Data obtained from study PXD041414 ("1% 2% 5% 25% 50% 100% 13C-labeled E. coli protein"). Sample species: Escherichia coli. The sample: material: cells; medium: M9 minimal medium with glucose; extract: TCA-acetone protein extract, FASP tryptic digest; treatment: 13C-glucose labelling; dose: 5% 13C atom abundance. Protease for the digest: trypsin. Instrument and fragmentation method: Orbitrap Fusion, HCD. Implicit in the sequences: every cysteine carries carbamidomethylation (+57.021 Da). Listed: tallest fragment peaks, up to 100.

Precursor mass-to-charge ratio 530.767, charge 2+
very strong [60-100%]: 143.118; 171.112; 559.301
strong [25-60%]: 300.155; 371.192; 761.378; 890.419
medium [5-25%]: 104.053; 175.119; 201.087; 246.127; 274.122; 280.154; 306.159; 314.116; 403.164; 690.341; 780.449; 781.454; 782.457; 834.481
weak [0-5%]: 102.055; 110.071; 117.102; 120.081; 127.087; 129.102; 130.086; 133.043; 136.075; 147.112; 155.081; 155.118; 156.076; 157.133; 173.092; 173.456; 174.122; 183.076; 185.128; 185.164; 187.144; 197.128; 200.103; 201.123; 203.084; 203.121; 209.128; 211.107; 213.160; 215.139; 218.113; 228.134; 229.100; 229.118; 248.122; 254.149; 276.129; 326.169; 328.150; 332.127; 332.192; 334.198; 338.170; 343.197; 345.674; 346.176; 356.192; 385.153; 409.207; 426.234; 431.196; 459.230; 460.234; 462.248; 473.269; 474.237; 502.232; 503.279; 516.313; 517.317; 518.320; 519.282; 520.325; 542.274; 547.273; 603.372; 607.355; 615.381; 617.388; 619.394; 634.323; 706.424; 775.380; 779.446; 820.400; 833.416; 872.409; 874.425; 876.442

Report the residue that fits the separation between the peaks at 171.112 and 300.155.
Gap: 129.043 | Match: glutamate (E) | Residue mass: 129.043

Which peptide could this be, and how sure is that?
AVEAMPGVMR (confidence 0.99)

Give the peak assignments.
- 559.301: y5
- 143.118: a2
- 171.112: b2
- 890.419: y8
- 371.192: b4
- 761.378: y7
- 300.155: b3
- 690.341: y6
- 280.154: y5^2+
- 201.087: internal-EA
- 175.119: y1
- 314.116: internal-EAM-H2O
- 104.053: immonium M
- 306.159: y2
- 462.248: y4
- 229.118: internal-VE
- 332.127: internal-EAM
- 183.076: internal-EA-H2O
- 102.055: immonium E
- 872.409: y8-H2O
- 173.092: internal-EA-CO
- 542.274: y5-NH3
- 502.232: b5
- 343.197: a4
- 155.081: internal-PG
- 474.237: a5
- 201.123: internal-VE-CO
- 127.087: internal-PG-CO
- 345.674: y6^2+
- 211.107: internal-VE-H2O
- 254.149: internal-PGV
- 229.100: internal-MP
- 203.084: internal-AM
- 431.196: internal-VEAM

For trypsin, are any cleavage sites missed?
There are none.

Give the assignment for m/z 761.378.
Peak m/z 761.378 -> y7: the last 7 residues (AMPGVMR), charge 1+.